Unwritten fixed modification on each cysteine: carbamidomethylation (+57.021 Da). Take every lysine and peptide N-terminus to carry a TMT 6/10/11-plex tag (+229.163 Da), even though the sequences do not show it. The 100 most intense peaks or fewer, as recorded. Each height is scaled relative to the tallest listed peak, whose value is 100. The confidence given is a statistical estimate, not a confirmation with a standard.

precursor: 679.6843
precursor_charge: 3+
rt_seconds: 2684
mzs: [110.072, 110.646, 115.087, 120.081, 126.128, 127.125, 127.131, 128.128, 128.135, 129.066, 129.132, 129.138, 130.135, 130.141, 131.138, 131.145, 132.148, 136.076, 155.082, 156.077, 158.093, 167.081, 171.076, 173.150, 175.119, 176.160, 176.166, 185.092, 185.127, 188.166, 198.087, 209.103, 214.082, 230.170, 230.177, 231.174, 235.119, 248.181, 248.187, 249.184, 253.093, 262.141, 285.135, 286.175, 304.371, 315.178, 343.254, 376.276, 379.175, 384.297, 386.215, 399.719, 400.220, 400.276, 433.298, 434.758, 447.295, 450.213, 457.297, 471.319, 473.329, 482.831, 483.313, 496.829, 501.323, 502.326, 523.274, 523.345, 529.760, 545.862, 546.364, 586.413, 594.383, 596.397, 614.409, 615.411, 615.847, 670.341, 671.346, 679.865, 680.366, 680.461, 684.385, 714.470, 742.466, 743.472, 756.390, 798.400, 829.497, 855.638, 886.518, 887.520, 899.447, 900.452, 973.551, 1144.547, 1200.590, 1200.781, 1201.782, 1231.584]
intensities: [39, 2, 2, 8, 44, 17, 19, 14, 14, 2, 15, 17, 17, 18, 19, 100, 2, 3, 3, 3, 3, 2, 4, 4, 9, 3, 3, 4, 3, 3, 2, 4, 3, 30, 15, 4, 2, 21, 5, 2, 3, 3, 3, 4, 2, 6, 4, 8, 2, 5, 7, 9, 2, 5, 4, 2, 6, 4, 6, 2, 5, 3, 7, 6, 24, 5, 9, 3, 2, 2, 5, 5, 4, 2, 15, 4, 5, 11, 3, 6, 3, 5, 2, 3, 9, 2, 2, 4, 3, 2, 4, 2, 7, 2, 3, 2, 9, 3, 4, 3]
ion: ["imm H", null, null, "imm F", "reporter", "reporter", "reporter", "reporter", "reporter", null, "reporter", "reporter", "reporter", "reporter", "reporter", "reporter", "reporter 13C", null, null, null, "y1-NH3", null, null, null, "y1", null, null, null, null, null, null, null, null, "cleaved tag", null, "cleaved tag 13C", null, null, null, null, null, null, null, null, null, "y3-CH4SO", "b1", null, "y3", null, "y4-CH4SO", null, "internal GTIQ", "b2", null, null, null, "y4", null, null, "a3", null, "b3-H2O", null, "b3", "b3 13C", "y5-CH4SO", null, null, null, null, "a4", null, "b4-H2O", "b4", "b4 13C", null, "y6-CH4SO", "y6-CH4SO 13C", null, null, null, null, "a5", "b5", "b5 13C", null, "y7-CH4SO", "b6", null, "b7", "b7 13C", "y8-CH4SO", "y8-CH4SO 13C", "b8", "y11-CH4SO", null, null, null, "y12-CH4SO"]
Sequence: LGTIQSGSTTQFHAGM(+15.99)R
Conf.: very strong, 99%
PTMs: oxidation on M16 | Precursor mass error: -0.1 ppm | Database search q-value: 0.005 | Species: Homo sapiens | Precursor neutral mass: 2036.031 Da

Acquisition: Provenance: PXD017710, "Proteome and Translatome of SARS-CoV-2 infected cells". The sample is from Homo sapiens. Experimental condition: run type: fraction series; material: cells; fraction: 8. Protease used: trypsin. The fragmentation method was HCD, and the measurements were made on Q Exactive HF.